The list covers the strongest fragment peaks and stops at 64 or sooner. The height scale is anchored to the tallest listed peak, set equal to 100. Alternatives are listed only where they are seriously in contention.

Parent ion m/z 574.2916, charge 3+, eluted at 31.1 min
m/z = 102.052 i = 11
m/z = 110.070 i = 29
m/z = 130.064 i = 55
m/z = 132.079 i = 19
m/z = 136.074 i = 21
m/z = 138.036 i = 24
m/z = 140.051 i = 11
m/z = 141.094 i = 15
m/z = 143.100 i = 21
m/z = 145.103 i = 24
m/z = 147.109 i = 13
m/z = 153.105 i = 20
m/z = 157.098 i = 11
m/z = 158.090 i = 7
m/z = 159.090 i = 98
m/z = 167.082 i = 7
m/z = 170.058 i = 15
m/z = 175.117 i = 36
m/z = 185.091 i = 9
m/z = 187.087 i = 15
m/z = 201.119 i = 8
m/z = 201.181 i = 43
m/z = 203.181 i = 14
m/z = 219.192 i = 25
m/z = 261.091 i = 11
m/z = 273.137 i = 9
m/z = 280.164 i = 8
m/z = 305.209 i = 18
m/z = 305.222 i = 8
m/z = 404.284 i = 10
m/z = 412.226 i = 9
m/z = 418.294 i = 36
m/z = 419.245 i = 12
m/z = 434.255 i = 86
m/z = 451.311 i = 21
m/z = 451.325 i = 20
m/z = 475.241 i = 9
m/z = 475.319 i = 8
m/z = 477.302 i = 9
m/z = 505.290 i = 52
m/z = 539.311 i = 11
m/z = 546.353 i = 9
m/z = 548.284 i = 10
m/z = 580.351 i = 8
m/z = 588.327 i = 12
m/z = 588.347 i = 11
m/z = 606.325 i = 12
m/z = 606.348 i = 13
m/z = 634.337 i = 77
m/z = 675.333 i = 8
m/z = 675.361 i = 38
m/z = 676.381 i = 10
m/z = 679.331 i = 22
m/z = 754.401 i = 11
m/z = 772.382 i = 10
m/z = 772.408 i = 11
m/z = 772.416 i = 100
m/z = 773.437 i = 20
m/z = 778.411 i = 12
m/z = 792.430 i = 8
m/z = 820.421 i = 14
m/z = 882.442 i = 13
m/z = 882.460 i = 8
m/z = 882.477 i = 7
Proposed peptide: [iTRAQ8plex]-EAEWEPSLNWR
Confidence: 0.99
Mods: an iTRAQ 8-plex tag on the N-terminus | Elemental formula: C71[13C]7H113N20[15N]O23 | Calculated monoisotopic mass: 1719.8523 Da | Precursor mass error: +0.4 ppm | Matched intensity: 35% | Bonds covered: 9 of 10 | Taxon: Arachis hypogaea | Stretches of unproven order: N9-W10
Annotated peaks:
m/z = 102.052 i = 11 annotation = none
m/z = 110.070 i = 29 annotation = none
m/z = 130.064 i = 55 annotation = none
m/z = 132.079 i = 19 annotation = none
m/z = 136.074 i = 21 annotation = none
m/z = 138.036 i = 24 annotation = none
m/z = 140.051 i = 11 annotation = none
m/z = 141.094 i = 15 annotation = none
m/z = 143.100 i = 21 annotation = none
m/z = 145.103 i = 24 annotation = none
m/z = 147.109 i = 13 annotation = none
m/z = 153.105 i = 20 annotation = none
m/z = 157.098 i = 11 annotation = none
m/z = 158.090 i = 7 annotation = y1-NH3
m/z = 159.090 i = 98 annotation = imm. W
m/z = 167.082 i = 7 annotation = none
m/z = 170.058 i = 15 annotation = none
m/z = 175.117 i = 36 annotation = y1
m/z = 185.091 i = 9 annotation = none
m/z = 187.087 i = 15 annotation = none
m/z = 201.119 i = 8 annotation = none
m/z = 201.181 i = 43 annotation = none
m/z = 203.181 i = 14 annotation = none
m/z = 219.192 i = 25 annotation = none
m/z = 261.091 i = 11 annotation = none
m/z = 273.137 i = 9 annotation = none
m/z = 280.164 i = 8 annotation = none
m/z = 305.209 i = 18 annotation = none
m/z = 305.222 i = 8 annotation = none
m/z = 404.284 i = 10 annotation = none
m/z = 412.226 i = 9 annotation = none
m/z = 418.294 i = 36 annotation = none
m/z = 419.245 i = 12 annotation = none
m/z = 434.255 i = 86 annotation = b1
m/z = 451.311 i = 21 annotation = none
m/z = 451.325 i = 20 annotation = none
m/z = 475.241 i = 9 annotation = y3
m/z = 475.319 i = 8 annotation = none
m/z = 477.302 i = 9 annotation = a2
m/z = 505.290 i = 52 annotation = b2
m/z = 539.311 i = 11 annotation = none
m/z = 546.353 i = 9 annotation = none
m/z = 548.284 i = 10 annotation = none
m/z = 580.351 i = 8 annotation = none
m/z = 588.327 i = 12 annotation = y4
m/z = 588.347 i = 11 annotation = none
m/z = 606.325 i = 12 annotation = none
m/z = 606.348 i = 13 annotation = a3
m/z = 634.337 i = 77 annotation = b3
m/z = 675.333 i = 8 annotation = none
m/z = 675.361 i = 38 annotation = y5
m/z = 676.381 i = 10 annotation = none
m/z = 679.331 i = 22 annotation = none
m/z = 754.401 i = 11 annotation = y6-H2O
m/z = 772.382 i = 10 annotation = none
m/z = 772.408 i = 11 annotation = y6
m/z = 772.416 i = 100 annotation = none
m/z = 773.437 i = 20 annotation = none
m/z = 778.411 i = 12 annotation = none
m/z = 792.430 i = 8 annotation = none
m/z = 820.421 i = 14 annotation = b4
m/z = 882.442 i = 13 annotation = none
m/z = 882.460 i = 8 annotation = none
m/z = 882.477 i = 7 annotation = none

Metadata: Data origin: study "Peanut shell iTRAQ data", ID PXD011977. Sample species: Arachis hypogaea. Recorded for this sample: run type: fraction series; material: shell; extract: high-pH reversed-phase peptide fraction; itraq channels: mixed treatment conditions. Protein digestion was performed with trypsin. The instrument in this experiment was TripleTOF 5600.